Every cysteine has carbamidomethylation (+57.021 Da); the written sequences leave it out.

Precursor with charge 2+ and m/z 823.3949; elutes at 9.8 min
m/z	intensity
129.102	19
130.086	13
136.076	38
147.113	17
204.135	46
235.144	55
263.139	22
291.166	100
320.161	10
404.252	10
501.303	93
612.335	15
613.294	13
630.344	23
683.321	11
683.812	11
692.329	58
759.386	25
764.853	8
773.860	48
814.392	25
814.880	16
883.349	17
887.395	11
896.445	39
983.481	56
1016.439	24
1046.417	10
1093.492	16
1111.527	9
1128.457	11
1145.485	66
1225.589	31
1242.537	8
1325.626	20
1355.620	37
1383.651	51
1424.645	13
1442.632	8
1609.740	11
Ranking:
* VYGTNQSHEEPISGK (99%)
Elemental formula: C70H108N20O26
Bonds covered: 14 of 14
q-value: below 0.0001
Precursor neutral mass: 1644.775 Da
Cleavage: one end was not made by the enzyme
Order not fixed by the main ion series: none
Fragment assignments: 147.113 (y1) | 204.135 (y2) | 291.166 (y3) | 404.252 (y4) | 501.303 (y5) | 630.344 (y6) | 759.386 (y7) | 896.445 (y8) | 983.481 (y9) | 1111.527 (y10) | 1225.589 (y11) | 613.294 (y11++) | 1383.651 (y13) | 692.329 (y13++) | 773.860 (y14++) | 263.139 (b2) | 320.161 (b3) | 887.395 (b8) | 1016.439 (b9) | 1145.485 (b10) | 1242.537 (b11) | 1355.620 (b12) | 129.102 (y1-H2O) | 130.086 (y1-NH3) | 612.335 (y6-H2O) | 683.321 (y13-H2O++) | 683.812 (y13-NH3++) | 764.853 (y14-H2O++) | 1128.457 (b10-NH3) | 1424.645 (b13-H2O) | 235.144 (a2) | 814.392 (precursor-H2O++) | 814.880 (precursor-NH3++) | 136.076 (immonium Y)

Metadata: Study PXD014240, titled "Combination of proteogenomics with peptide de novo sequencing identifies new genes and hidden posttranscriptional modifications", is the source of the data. The sample analysed here came from Sordaria macrospora. Conditions of this sample: strain: R19027 (wild type); genotype: wild type; genome: PRJNA391581; material: mycelium; time: 7 days; medium: BMM liquid medium; method: trypsin digestion, pH 8. Enzyme used for proteolysis: trypsin.